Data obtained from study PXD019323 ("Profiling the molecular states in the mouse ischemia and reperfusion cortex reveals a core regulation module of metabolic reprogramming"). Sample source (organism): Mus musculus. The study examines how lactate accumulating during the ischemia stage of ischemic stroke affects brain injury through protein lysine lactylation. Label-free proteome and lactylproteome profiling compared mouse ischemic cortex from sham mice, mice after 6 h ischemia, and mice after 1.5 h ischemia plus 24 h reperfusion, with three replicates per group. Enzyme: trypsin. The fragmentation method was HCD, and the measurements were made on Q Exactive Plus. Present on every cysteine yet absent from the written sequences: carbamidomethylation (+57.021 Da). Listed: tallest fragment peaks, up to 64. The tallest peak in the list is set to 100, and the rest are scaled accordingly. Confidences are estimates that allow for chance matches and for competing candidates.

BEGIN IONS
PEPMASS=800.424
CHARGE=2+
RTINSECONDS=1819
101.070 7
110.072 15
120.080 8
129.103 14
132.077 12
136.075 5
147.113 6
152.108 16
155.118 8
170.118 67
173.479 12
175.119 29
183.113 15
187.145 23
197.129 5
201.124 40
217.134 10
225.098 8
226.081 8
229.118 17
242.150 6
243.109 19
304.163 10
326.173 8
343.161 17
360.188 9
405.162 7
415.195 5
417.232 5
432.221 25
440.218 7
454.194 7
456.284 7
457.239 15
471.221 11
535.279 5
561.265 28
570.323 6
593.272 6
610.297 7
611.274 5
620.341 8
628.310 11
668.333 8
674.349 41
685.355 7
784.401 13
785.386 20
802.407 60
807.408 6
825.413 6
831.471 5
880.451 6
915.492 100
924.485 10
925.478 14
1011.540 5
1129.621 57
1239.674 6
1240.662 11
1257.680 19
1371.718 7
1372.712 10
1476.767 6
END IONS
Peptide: DLNQK[hydroxyisobutyryl]LQLEQER
P(correct): 90%
PTMs: hydroxyisobutyrylation on K5 | Formula: C67H114N20O25 | Explained intensity: 63% | Backbone bonds with an ion: 10 of 11 | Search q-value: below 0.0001 | Precursor neutral mass: 1598.833 Da
Annotated peaks:
175.12 y(1)
304.16 y(2)
432.22 y(3)
561.27 y(4)
674.35 y(5)
802.41 y(6)
915.49 y(7)
1129.62 y(8)
1257.68 y(9)
1371.72 y(10)
229.12 b(2)
343.16 b(3)
471.22 b(4)
685.36 b(5)
415.20 y(3)-NH3
784.40 y(6)-H2O
785.39 y(6)-NH3
1239.67 y(9)-H2O
1240.66 y(9)-NH3
620.34 y(9)-H2O++
454.19 b(4)-NH3
668.33 b(5)-NH3
201.12 a(2)
242.15 internal LQ
243.11 internal NQ
456.28 internal QK[hydroxyisobutyryl]L
457.24 internal NQK[hydroxyisobutyryl]
570.32 internal LNQK[hydroxyisobutyryl]
101.07 immonium Q
1372.71 y(10) isotope